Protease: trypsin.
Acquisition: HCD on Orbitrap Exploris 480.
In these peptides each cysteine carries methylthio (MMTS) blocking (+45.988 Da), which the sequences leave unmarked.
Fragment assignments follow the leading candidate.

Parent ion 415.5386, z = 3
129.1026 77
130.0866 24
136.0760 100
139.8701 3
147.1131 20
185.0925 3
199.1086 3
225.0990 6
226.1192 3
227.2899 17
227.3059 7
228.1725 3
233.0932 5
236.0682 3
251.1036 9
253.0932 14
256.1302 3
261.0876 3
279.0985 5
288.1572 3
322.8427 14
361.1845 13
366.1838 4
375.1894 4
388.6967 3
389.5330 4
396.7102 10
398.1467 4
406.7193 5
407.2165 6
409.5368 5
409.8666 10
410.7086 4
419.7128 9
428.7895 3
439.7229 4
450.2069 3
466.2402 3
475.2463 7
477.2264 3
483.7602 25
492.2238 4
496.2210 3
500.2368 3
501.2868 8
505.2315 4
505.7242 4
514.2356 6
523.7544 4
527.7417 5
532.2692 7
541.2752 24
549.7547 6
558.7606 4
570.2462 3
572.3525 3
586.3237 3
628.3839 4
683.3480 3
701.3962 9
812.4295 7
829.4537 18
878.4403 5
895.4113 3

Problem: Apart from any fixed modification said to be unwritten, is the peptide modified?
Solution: No.

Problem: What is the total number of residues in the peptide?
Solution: Residues: 10.

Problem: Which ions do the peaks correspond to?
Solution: y1+ +K = 147.1131; y5+ = 572.3525; y6+ +E = 701.3962; y7+ +Q = 829.4537; y8++ +H = 483.7602; y8+++ = 322.8427; y9++ +D = 541.2752; y9+++ = 361.1845; b2+ +YD = 279.0985; b8++ = 514.2356; b9++ +A = 549.7547; y1-H2O+ = 129.1026; y1-NH3+ = 130.0866; y7-NH3+ = 812.4295; y7-NH3++ = 406.7193; y8-NH3++ = 475.2463; y9-H2O++ = 532.2692; b2-H2O+ = 261.0876; b3-H2O+ = 398.1467; b8-H2O++ = 505.2315; b8-NH3++ = 505.7242; a2+ = 251.1036; prec-H2O+++ = 409.5368; prec-NH3+++ = 409.8666; internal-PT = 199.1086; internal-DH-CO = 225.0990; internal-DH = 253.0932; imm Y = 136.0760

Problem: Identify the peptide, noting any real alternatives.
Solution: YDHQERPTAK (0.99)